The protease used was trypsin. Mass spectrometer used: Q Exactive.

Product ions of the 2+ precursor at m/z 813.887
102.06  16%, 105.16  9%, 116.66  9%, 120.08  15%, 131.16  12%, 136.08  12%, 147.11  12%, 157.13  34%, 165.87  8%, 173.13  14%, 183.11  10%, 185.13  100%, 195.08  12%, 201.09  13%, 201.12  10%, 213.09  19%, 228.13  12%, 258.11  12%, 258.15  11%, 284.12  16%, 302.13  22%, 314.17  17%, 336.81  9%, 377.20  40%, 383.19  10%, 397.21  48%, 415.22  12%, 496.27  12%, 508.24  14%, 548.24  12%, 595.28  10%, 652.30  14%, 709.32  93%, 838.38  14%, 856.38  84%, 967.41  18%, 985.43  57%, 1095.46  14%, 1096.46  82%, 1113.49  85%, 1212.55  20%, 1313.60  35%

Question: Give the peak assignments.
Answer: 147.11: y_1; 377.20: y_3; 508.24: y_4; 595.28: y_5; 652.30: y_6; 709.32: y_7; 856.38: y_8; 985.43: y_9; 1113.49: y_10; 1212.55: y_11; 1313.60: y_12; 185.13: b_2; 314.17: b_3; 415.22: b_4; 258.15: y_2-18; 838.38: y_8-18; 967.41: y_9-18; 1096.46: y_10-17; 548.24: y_10-18^2; 397.21: b_4-18; 496.27: b_5-18; 157.13: a_2; 173.13: internal TV-28; 183.11: internal TV-18; 201.09: internal AE; 201.12: internal TV; 228.13: internal VQ; 258.11: internal QE; 284.12: internal AET-18; 302.13: internal AET; 102.06: E immonium; 120.08: F immonium

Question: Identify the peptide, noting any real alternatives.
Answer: LAETVQEFGGSMTEK
Est. probability: 99%

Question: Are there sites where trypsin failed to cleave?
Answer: It has none.

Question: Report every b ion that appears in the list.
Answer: b2, b3 and b4.